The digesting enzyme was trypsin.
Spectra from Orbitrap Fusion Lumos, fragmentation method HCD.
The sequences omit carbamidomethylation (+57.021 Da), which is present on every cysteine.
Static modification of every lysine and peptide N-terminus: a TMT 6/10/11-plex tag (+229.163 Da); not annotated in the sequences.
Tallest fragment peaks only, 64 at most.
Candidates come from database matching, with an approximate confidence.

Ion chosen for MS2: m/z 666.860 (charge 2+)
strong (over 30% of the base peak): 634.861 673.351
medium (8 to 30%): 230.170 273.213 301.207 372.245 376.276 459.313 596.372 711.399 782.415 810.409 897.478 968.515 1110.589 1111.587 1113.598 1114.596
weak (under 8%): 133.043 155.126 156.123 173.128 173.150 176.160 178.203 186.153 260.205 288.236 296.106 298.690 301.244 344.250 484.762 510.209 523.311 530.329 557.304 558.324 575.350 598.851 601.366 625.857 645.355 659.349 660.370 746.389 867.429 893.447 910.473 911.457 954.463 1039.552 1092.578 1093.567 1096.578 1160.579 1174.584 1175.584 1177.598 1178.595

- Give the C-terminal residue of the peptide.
  Lysine, K.

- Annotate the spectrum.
  376.276: y1 +K
523.311: y2 +M[+15.9949]
660.370: y3 +H
301.207: b1 +A
372.245: b2 +A
558.324: b3 +W
673.351: b4 +D
810.409: b5 +H
459.313: y2-CH4SO
596.372: y3-CH4SO
711.399: y4-CH4SO
897.478: y5-CH4SO
968.515: y6-CH4SO
893.447: b6-CH4SO
273.213: a1
344.250: a2
530.329: a3
645.355: a4
782.415: a5
634.861: precursor-CH4SO++
510.209: int(AWDH)
230.170: whole tag

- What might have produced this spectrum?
  AAWDHM[+15.9949]K
Posterior probability: 99%

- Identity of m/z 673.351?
  Peak at m/z 673.351, assigned b4: the first 4 residues (AAWD), charge 1+.

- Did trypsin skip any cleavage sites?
  None present.